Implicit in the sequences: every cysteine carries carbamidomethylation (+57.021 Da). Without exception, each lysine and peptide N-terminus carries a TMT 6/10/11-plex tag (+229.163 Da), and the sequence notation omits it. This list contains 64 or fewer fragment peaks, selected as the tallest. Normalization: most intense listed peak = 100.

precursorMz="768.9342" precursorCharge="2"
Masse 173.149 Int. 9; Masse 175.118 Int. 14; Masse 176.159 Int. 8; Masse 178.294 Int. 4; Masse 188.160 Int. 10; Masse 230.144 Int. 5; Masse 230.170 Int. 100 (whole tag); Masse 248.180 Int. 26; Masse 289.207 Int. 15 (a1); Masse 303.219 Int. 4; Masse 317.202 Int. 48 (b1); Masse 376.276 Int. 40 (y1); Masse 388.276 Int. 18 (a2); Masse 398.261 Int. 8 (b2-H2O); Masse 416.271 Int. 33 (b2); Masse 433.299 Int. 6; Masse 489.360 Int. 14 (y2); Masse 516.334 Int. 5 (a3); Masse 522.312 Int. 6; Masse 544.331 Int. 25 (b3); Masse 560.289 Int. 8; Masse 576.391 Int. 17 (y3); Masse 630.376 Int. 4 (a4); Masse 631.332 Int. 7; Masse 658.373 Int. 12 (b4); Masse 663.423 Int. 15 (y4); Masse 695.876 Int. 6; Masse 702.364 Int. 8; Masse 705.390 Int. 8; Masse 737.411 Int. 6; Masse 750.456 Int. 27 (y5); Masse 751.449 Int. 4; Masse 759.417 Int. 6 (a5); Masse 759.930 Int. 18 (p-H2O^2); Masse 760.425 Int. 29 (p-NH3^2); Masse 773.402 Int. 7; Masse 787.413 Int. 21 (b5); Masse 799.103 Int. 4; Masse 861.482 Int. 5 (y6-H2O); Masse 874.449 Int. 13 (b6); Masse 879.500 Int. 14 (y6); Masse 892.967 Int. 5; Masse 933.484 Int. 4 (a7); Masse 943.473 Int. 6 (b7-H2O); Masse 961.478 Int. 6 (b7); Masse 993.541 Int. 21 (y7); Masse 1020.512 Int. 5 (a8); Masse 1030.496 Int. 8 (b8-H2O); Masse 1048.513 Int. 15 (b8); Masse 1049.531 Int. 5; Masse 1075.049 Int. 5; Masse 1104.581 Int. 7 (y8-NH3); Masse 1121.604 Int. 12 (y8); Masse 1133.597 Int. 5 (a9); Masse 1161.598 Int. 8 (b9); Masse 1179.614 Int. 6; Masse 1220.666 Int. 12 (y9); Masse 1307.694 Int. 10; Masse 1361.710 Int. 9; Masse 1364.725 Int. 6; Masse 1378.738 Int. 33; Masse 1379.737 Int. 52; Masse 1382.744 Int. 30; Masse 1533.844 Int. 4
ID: SVQNESSSLK 99%
Chemical formula: C59[13C]8H115N15[15N]2O23 | Calculated mass: 1535.8561 Da | Protein's organism: Mus musculus | Measured neutral mass: 1535.854 Da | Cleavage: one end was not made by the enzyme | Residues the ladder does not order: none

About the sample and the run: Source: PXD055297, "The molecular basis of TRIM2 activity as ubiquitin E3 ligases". Species in the dataset: Homo sapiens and Mus musculus. Recorded for this sample: method: TMT isobaric labelling, high pH reversed-phase fractionation, nanoLC-MS/MS DDA; fraction: fraction 10. The protein sample was treated with trypsin for digestion. Dissociation method: HCD.